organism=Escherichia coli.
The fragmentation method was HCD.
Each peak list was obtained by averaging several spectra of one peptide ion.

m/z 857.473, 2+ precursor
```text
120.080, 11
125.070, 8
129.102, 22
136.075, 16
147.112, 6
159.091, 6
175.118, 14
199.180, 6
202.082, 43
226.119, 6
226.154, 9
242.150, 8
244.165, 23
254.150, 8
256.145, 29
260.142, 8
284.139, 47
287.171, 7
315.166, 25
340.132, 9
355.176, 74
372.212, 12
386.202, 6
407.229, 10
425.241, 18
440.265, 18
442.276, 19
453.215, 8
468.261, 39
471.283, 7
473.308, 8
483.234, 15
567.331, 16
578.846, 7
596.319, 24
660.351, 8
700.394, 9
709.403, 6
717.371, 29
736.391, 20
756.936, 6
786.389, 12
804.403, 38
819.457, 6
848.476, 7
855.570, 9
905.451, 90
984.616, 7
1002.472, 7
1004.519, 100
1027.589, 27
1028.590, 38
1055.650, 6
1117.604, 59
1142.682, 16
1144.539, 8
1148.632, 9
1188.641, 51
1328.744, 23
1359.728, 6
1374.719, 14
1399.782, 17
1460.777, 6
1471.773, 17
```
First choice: SNIAGESAEGLLVTKPK
Confidence: almost certain
Next best: -
PTMs: none
Formula: C74H128N20O26
Monoisotopic mass: 1712.9309 Da
Backbone bonds with an ion: 10 of 16
Taxon: Escherichia coli
Order taken from the database: S1-N2, G5-E6, G10-V13, T14-K15
Interpreted peaks: 129.102 (y1-H2O+); 147.112 (y1+); 202.082 (b2+); 226.154 (y2-H2O+); 244.165 (y2+); 287.171 (a3+); 315.166 (b3+); 386.202 (b4+); 473.308 (y4+); 700.394 (y14++); 756.936 (y15++); 848.476 (precursor-H2O++); 855.570 (y8+); 984.616 (y9+); 1055.650 (y10+); 1142.682 (y11+); 1328.744 (y13+); 1399.782 (y14+)